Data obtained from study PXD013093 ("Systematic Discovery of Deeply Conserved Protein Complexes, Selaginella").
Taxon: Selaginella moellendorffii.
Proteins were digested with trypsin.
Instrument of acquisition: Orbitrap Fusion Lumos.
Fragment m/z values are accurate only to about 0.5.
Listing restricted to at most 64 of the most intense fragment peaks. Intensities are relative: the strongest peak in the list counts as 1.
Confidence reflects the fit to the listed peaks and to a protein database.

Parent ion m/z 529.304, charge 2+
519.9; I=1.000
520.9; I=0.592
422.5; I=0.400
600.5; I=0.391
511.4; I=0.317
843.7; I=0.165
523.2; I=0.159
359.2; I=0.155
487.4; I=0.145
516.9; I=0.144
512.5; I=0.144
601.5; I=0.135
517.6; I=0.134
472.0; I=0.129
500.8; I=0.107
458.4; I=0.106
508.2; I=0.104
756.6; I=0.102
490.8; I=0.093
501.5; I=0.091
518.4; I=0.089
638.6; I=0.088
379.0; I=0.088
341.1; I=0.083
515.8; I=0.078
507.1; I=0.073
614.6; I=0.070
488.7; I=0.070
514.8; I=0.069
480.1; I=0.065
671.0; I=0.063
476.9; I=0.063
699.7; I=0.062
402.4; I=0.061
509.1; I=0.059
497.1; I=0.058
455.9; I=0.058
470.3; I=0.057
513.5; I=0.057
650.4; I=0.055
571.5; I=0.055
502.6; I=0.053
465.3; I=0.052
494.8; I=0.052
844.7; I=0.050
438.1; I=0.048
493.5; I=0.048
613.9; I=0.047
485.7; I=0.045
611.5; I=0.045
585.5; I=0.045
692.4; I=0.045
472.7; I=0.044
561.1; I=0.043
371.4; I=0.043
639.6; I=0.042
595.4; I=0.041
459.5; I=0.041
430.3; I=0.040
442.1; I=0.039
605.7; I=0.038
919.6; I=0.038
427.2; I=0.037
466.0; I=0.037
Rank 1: DVSGVIKPSR (0.99)
Mods: none
Elemental formula: C45H80N14O15
Monoisotopic mass: 1056.5928 Da
Explained intensity: 42%
Bonds covered: 5 of 9
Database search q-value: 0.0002
Residues the ladder does not order: G4-V5, K7-R10
Fragment ions: 519.9 -> prec-H2O++; 422.5 -> y8++; 600.5 -> y5+; 843.7 -> y8+; 359.2 -> b4+ or y3+; 487.4 -> y4+; 601.5 -> y5+ isotope; 472.0 -> y9++; 458.4 -> b5+; 756.6 -> y7+; 379.0 -> y7++; 571.5 -> b6+; 844.7 -> y8+ isotope; 459.5 -> b5+ isotope